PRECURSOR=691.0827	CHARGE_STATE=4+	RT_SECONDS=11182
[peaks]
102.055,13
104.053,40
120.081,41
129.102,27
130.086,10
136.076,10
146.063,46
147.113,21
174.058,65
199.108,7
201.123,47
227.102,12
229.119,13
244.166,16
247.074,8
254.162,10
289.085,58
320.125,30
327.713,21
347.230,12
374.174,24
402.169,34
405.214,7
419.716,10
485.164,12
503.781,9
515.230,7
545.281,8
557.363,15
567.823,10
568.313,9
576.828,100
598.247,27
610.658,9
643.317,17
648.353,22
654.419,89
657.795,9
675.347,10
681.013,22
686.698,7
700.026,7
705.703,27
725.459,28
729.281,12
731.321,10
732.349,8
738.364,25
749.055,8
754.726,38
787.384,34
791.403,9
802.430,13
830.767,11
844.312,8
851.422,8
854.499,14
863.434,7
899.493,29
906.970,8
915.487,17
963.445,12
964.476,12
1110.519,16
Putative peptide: [Acetyl]-MDLFGDLPEPERS[Phospho]PRPAAGKEAQK (90%)
Elemental formula: C116H186N33O41PS
Protein match: Integrin-linked kinase-associated serine/threonine phosphatase 2C (ILKAP, Q9H0C8)
Protein's organism: Homo sapiens
Neutral mass: 2760.302 Da
Residues whose order the peaks leave open: F4-D6, P8-E9, P10-S13, P14-R15, P16-Q23
Peak identities: 102.06 immonium E | 104.05 immonium M | 120.08 immonium F | 129.10 y1-H2O | 130.09 y1-NH3 | 146.06 a1 | 147.11 y1 | 174.06 b1 | 199.11 internal PE-CO | 201.12 internal DL-CO | 227.10 internal PE | 229.12 internal DL | 254.16 internal PR | 289.09 b2 | 320.13 internal FGD | 374.17 a3 | 402.17 b3 | 567.82 y11-H2O^2 | 568.31 y11-NH3^2 | 576.83 y11^2 | 643.32 y17^3 | 681.01 y18^3 | 787.38 y21^3 | 851.42 y15^2 | 899.49 y9 | 915.49 y17-H3PO4^2 | 964.48 y17^2

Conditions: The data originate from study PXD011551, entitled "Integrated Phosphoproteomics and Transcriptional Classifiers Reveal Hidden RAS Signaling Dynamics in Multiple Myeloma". The sample was taken from Homo sapiens. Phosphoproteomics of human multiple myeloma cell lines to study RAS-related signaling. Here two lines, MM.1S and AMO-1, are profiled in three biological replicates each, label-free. Conditions of this sample: health: multiple myeloma; strain: MM.1S; extract: phosphopeptide enrichment (Fe3+-IMAC). Digestion: trypsin. The measurements used Q Exactive Plus as the mass spectrometer and HCD for fragmentation.